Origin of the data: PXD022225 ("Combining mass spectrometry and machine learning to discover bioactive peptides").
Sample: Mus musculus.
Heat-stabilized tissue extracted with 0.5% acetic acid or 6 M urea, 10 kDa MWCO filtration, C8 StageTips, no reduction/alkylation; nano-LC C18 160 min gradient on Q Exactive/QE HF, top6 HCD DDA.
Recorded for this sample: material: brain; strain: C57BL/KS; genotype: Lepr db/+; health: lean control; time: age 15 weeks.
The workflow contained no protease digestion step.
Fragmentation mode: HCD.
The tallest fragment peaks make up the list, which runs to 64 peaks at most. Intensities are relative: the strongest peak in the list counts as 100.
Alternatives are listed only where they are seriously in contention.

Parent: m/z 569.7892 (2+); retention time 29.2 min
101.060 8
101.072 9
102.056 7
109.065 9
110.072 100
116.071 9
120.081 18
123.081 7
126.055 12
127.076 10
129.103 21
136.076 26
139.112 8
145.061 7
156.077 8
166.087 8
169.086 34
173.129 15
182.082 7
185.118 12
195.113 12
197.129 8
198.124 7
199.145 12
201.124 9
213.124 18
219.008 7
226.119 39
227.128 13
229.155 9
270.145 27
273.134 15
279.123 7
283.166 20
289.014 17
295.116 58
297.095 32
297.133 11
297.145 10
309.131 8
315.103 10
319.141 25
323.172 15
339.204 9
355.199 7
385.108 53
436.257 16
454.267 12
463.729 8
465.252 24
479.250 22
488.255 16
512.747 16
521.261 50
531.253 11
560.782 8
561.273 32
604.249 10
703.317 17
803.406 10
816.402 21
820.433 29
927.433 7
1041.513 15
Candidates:
1. PPQIVNGNHY 99%
Mods: none
Chemical formula: C51H75N15O15
Precursor mass error: +6.3 ppm
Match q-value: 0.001
From protein: SH3 domain-binding glutamic acid-rich-like protein 3 (Sh3bgrl3, Q91VW3)
Species: Mus musculus
Observed mass: 1137.564 Da
Ions assigned:
101.060 8 n/a
101.072 9 imm Q
102.056 7 n/a
109.065 9 n/a
110.072 100 imm H
116.071 9 n/a
120.081 18 n/a
123.081 7 n/a
126.055 12 n/a
127.076 10 n/a
129.103 21 n/a
136.076 26 imm Y
139.112 8 n/a
145.061 7 n/a
156.077 8 n/a
166.087 8 n/a
169.086 34 n/a
173.129 15 n/a
182.082 7 y1
185.118 12 n/a
195.113 12 b2
197.129 8 n/a
198.124 7 n/a
199.145 12 n/a
201.124 9 n/a
213.124 18 n/a
219.008 7 n/a
226.119 39 n/a
227.128 13 n/a
229.155 9 n/a
270.145 27 n/a
273.134 15 n/a
279.123 7 n/a
283.166 20 n/a
289.014 17 n/a
295.116 58 n/a
297.095 32 n/a
297.133 11 n/a
297.145 10 n/a
309.131 8 internal GNH
315.103 10 n/a
319.141 25 y2
323.172 15 b3
339.204 9 internal PQI
355.199 7 n/a
385.108 53 n/a
436.257 16 b4
454.267 12 n/a
463.729 8 n/a
465.252 24 n/a
479.250 22 b9 2+
488.255 16 n/a
512.747 16 y9-NH3 2+
521.261 50 y9 2+
531.253 11 n/a
560.782 8 p-H2O 2+
561.273 32 p-NH3 2+
604.249 10 y5
703.317 17 y6
803.406 10 b8-NH3
816.402 21 y7
820.433 29 b8
927.433 7 y8-NH3
1041.513 15 y9